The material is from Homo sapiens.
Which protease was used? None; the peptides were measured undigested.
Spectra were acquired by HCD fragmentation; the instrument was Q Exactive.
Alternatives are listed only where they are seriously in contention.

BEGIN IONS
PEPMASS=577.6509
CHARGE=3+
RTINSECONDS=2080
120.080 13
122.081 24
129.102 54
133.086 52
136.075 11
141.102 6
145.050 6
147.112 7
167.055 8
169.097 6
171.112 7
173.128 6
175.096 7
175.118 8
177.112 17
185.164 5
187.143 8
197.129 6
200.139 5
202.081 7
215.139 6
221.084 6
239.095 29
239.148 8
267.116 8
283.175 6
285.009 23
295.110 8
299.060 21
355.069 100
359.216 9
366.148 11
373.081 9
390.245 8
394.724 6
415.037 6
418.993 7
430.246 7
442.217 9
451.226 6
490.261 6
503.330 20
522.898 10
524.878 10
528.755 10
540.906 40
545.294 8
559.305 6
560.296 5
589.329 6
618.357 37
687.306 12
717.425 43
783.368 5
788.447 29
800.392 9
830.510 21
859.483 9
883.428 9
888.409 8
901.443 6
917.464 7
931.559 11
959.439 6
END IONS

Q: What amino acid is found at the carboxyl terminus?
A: Lysine [K].

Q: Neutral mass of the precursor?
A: It is 1729.931 Da, since (m/z − 1.00728) × 3 gives that value.

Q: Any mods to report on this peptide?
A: No, none.

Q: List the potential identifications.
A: SNNKENITIVDISRK
Estimated confidence: 0.99

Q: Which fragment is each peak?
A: 147.112 [y1 +K] | 390.245 [y3 +SR] | 503.330 [y4 +I] | 618.357 [y5 +D] | 717.425 [y6 +V] | 359.216 [y6++] | 830.510 [y7 +I] | 931.559 [y8 +T] | 202.081 [b2 +SN] | 687.306 [b6] | 800.392 [b7 +I] | 901.443 [b8 +T] | 451.226 [b8++] | 129.102 [y1-H2O] | 783.368 [b7-NH3] | 883.428 [b8-H2O] | 442.217 [b8-H2O++]

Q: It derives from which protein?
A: Transmembrane protein 126A (TMEM126A, Q9H061), residues 6 to 20.

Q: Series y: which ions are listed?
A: y1, y3, y4, y5, y6, y7 and y8.

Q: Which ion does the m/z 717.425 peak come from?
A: m/z 717.425 = y6; the last 6 residues (VDISRK), charge 1+.

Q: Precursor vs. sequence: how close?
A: Computed m/z 577.6514, giving -0.8 ppm error.